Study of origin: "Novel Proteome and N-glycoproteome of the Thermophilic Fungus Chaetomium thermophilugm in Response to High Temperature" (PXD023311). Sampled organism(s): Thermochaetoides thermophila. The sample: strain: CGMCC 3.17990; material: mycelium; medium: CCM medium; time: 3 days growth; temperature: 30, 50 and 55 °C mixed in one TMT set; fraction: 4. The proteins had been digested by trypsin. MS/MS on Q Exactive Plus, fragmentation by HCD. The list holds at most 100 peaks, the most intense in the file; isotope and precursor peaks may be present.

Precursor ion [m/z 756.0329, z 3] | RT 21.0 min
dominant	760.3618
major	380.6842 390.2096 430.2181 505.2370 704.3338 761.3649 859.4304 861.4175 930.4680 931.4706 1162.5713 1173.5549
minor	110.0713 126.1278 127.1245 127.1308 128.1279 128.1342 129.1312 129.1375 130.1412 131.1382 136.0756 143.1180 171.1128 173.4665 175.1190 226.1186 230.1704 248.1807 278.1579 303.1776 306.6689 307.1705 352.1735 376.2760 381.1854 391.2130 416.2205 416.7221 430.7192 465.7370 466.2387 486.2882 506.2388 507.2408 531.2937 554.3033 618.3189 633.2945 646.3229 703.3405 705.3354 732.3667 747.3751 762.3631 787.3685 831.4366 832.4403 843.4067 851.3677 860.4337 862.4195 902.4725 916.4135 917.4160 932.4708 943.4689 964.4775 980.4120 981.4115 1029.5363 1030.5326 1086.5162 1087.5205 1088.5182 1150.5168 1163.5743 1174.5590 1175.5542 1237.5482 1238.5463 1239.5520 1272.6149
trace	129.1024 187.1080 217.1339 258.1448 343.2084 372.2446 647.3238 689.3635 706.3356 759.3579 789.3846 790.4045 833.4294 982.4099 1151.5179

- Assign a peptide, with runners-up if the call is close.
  {"[+229.1629]-AANC[+57.0215]GGVAVSGLEM[+15.9949]AQN[+0.9840]SQR": "99%"}

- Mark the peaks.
  reporter ion 126.1278, reporter ion 127.1245, reporter ion 127.1308, reporter ion 128.1279, reporter ion 128.1342, reporter ion 129.1312, reporter ion 129.1375, reporter ion 130.1412, reporter ion 131.1382, internal VA-CO 143.1180, internal VA 171.1128, y1 175.1190, internal VS 187.1080, tag ion 230.1704, internal AVS 258.1448, y2 303.1776, b2 372.2446, y3 390.2096, y3 13C 391.2130, b3 486.2882, y4 505.2370, y4 13C 506.2388, y5 633.2945, b4 646.3229, b4 13C 647.3238, b5 703.3405, y6 704.3338, y6 13C 705.3354, y6 13C2 706.3356, a6 732.3667, b6 760.3618, b6 13C 761.3649, b6 13C2 762.3631, y7-CH4SO 787.3685, a7 831.4366, a7 13C 832.4403, y7 851.3677, b7 859.4304, b7 13C 860.4337, a8 902.4725, y8-CH4SO 916.4135, y8-CH4SO 13C 917.4160, b8 930.4680, b8 13C 931.4706, b8 13C2 932.4708, y8 980.4120, y8 13C 981.4115, y8 13C2 982.4099, b9 1029.5363, b9 13C 1030.5326, y10-CH4SO 1086.5162, y10-CH4SO 13C 1087.5205, y10-CH4SO 13C2 1088.5182, y10 1150.5168, y10 13C 1151.5179, y11-CH4SO 1173.5549, y11-CH4SO 13C 1174.5590, y11-CH4SO 13C2 1175.5542, y11 1237.5482, y11 13C 1238.5463, y11 13C2 1239.5520, y12-CH4SO 1272.6149

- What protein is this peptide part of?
  Glutamate dehydrogenase (CTHT_0027970, G0S7F6, Chaetomium thermophilum), residues 368 to 387.